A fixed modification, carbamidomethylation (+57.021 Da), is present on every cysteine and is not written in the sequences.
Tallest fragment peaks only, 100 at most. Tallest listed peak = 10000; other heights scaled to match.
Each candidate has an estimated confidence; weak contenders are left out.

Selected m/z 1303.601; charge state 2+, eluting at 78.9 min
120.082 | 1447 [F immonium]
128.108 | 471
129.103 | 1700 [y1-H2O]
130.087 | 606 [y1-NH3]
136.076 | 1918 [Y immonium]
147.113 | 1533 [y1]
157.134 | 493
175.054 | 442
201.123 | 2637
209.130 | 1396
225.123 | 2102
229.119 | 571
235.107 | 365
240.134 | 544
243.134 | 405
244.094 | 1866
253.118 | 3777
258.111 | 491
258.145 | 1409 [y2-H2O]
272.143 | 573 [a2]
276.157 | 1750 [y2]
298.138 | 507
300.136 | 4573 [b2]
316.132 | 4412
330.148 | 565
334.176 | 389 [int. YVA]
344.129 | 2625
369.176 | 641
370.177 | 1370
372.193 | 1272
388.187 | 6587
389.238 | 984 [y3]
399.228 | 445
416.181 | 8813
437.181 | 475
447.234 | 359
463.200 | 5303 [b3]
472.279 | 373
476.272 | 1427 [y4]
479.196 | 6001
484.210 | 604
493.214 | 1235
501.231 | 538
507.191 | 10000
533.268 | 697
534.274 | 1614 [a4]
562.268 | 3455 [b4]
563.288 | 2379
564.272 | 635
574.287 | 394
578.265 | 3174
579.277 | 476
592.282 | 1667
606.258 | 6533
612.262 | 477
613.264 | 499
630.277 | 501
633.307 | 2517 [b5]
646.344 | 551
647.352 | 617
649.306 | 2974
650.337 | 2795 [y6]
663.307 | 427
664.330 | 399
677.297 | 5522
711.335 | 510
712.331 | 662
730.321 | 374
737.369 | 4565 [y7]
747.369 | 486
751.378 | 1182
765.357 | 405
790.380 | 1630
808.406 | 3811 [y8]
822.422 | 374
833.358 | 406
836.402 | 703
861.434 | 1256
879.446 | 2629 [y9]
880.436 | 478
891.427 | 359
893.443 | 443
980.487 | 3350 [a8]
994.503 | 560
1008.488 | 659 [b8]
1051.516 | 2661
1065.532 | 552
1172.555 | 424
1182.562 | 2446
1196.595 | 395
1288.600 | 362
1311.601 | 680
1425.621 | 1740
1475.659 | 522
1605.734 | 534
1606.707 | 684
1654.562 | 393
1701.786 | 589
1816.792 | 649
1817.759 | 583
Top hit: [Delta:H(2)C(2)]-LCYVALDFEQEMAMAASSSSLEK
Est. probability: 90%
Also possible: -
Monoisotopic mass: 2605.1750 Da; Share of listed intensity explained: 30%; Backbone bonds with an ion: 13 of 22; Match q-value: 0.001; From protein: POTE ankyrin domain family member I (POTEI, P0CG38); Observed mass: 2605.187 Da; Stretches of unproven order: L1-C2, L6-F8, E9-M14

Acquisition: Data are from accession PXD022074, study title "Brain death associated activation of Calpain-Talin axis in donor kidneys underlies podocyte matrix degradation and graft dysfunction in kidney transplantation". The analysed material came from Homo sapiens. The sample: run type: fraction series; material: kidney cortex biopsy, pooled; fraction: gel slice 15. Proteins were subjected to digestion with trypsin. The mass spectrometer used for acquisition was Q Exactive HF.